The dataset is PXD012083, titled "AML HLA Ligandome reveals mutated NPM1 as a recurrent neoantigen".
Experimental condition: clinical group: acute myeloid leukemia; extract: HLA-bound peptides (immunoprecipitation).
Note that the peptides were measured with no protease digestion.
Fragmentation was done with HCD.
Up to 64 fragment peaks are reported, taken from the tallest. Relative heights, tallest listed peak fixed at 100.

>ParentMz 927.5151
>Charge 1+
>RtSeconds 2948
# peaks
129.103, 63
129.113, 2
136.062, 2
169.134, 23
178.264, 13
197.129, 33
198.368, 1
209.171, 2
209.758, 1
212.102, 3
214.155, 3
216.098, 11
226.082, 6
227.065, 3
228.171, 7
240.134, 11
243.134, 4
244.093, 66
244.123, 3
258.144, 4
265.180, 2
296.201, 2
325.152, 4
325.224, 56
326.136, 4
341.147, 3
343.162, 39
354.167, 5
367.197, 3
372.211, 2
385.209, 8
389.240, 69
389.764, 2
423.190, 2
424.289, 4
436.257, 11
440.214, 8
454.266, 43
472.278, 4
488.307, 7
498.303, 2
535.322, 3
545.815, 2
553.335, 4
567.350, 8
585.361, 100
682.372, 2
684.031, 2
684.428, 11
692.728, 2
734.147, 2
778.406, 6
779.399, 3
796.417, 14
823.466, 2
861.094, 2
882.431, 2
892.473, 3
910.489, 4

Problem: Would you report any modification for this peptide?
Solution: No modification to report.

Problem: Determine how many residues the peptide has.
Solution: Its length is 8 residues.

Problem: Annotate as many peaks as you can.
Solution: int. VP-28 = 169.13; int. VP = 197.13; a2 = 216.10; int. VK = 228.17; int. KE-18 = 240.13; y2-18 = 243.13; b2 = 244.09; int. KE = 258.14; int. PVK = 325.22; b3 = 343.16; y3 = 389.24; b4-17 = 423.19; int. VPVK = 424.29; b4 = 440.21; int. PVKE = 454.27; y4 = 488.31; y5-18 = 567.35; y5 = 585.36; y6 = 684.43; b7-18 = 778.41; b7-17 = 779.40; b7 = 796.42; prec-17 = 910.49

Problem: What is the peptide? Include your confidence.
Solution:
  NEVPVKEL 0.99

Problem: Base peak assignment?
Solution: The signal at m/z 585.361 corresponds to y5, namely the last 5 residues (PVKEL), charge 1+.

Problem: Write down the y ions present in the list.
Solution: y3, y4, y5 and y6.

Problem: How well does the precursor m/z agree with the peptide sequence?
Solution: Expected m/z 927.5146; deviation +0.6 ppm.